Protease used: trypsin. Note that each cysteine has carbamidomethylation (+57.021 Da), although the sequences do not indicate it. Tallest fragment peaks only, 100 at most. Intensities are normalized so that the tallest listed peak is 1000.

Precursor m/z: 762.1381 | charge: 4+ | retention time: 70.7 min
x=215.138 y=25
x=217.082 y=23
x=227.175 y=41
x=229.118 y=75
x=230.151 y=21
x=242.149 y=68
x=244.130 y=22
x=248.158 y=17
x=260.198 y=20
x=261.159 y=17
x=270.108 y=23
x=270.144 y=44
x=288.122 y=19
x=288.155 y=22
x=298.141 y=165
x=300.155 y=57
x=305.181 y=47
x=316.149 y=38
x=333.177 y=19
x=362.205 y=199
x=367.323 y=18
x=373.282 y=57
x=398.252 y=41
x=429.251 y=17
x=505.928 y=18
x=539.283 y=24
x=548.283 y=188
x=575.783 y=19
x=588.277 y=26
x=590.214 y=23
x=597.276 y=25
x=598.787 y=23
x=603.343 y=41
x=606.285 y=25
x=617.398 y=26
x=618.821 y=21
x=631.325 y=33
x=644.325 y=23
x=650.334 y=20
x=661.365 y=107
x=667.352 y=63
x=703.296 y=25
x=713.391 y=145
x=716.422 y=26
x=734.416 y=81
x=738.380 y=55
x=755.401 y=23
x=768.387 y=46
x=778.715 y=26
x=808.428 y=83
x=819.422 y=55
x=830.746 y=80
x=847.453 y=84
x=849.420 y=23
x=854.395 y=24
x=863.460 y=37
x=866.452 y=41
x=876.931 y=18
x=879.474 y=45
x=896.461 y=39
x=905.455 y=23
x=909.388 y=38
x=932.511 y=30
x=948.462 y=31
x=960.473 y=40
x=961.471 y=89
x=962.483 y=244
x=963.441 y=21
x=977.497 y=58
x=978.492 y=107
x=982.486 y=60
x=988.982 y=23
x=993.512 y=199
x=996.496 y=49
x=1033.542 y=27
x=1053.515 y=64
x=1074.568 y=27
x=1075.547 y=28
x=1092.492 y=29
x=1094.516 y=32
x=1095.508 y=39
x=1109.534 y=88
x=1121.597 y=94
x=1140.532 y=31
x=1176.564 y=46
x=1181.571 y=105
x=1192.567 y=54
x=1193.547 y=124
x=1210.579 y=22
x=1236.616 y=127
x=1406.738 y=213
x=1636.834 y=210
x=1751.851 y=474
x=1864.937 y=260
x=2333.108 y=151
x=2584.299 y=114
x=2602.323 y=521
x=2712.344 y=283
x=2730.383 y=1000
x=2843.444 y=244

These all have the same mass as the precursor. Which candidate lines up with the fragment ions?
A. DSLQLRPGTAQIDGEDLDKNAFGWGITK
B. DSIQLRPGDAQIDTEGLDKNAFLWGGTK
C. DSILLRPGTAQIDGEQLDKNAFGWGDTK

It's B: DSIQLRPGDAQIDTEGLDKNAFLWGGTK.

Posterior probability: 99%
Peak identities: [(248.158, "y2 +TK"), (305.181, "y3 +G"), (362.205, "y4 +G"), (548.283, "y5 +W"), (661.365, "y6 +L"), (808.428, "y7 +F"), (879.474, "y8 +A"), (993.512, "y9 +N"), (1121.597, "y10 +K"), (1236.616, "y11 +D"), (618.821, "y11++"), (1406.738, "y13 +GL"), (768.387, "y14++ +E"), (1636.834, "y15 +T"), (1751.851, "y16 +D"), (1864.937, "y17 +I"), (2333.108, "y22"), (2602.323, "y24 +LR"), (2730.383, "y25 +Q"), (2843.444, "y26 +I"), (977.497, "y27+++ +S"), (316.149, "b3 +DSI"), (713.391, "b6 +QLR"), (982.486, "b9 +PGD"), (1053.515, "b10 +A"), (1181.571, "b11 +Q"), (905.455, "b17++"), (230.151, "y2-H2O"), (1109.534, "y21-H2O++"), (2584.299, "y24-H2O"), (2712.344, "y25-H2O"), (298.141, "b3-H2O"), (539.283, "b5-H2O"), (896.461, "b17-H2O++"), (288.155, "a3"), (217.082, "int(DT)"), (229.118, "int(ID)"), (242.149, "int(IQ)"), (244.130, "int(DK)"), (261.159, "int(FL)"), (270.108, "int(PGD)"), (300.155, "int(EGL)"), (398.252, "int(QLR)")]